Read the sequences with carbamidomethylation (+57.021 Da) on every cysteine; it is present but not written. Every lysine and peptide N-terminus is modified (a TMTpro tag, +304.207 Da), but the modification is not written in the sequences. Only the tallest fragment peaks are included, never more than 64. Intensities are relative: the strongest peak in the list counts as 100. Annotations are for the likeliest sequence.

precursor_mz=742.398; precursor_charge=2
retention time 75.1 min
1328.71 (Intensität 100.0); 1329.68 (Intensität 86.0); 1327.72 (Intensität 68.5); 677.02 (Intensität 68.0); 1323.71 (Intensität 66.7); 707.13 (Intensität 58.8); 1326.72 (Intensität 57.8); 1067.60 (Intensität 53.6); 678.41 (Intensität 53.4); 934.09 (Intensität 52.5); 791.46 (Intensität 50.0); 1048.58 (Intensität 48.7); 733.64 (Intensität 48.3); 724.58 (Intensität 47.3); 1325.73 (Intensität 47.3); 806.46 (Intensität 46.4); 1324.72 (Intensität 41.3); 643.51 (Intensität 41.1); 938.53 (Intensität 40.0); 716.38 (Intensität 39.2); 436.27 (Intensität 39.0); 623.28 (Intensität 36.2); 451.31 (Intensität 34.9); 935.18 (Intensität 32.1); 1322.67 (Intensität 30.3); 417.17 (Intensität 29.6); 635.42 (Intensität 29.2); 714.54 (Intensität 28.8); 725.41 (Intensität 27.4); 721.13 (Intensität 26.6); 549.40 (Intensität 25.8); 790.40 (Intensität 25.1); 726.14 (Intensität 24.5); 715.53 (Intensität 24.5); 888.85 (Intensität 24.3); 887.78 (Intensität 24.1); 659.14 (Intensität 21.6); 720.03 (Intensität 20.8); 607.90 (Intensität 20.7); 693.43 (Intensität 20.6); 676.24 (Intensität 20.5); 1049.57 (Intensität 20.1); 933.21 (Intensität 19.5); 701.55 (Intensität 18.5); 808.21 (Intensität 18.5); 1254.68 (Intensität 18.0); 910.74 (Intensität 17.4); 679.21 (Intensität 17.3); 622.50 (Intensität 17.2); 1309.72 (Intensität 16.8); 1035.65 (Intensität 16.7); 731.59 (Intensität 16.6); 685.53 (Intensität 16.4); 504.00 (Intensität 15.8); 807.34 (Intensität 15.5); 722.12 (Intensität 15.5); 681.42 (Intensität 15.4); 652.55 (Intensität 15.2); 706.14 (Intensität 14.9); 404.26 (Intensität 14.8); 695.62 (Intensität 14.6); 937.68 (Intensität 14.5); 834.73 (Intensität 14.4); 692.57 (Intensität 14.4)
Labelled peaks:
417.17  y3 +QNR
693.43  y5 +FE
806.46  y6 +L
1048.58  y8 +LE
436.27  b1 +M
549.40  b2 +L
678.41  b3 +E
791.46  b4 +L
938.53  b5 +F
1067.60  b6 +E
1309.72  b8 +QN
733.64  p-18^2+
807.34  y6 isotope
Candidate sequences:
1. MLELFEQNR - confident
Molecular formula: C59[13C]7H107N15[15N]2O19S
Calculated monoisotopic mass: 1482.7825 Da
Intensity explained: 24%
Cleavages seen: 7 of 8
Species: Homo sapiens
Residues the ladder does not order: Q7-N8

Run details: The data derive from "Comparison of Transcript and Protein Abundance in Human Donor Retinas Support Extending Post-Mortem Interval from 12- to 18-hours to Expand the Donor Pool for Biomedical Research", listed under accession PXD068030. Taxonomy: Homo sapiens. Sample conditions: material: retina (macular punch inferior to fovea); mixed in multiplex: post-mortem interval 12 h and 18 h, 7 donors; fraction: high pH fraction 29% acetonitrile. Protease: trypsin. Setup: Orbitrap Eclipse, CID. Fragment masses are of low resolution, good to about 0.5 m/z.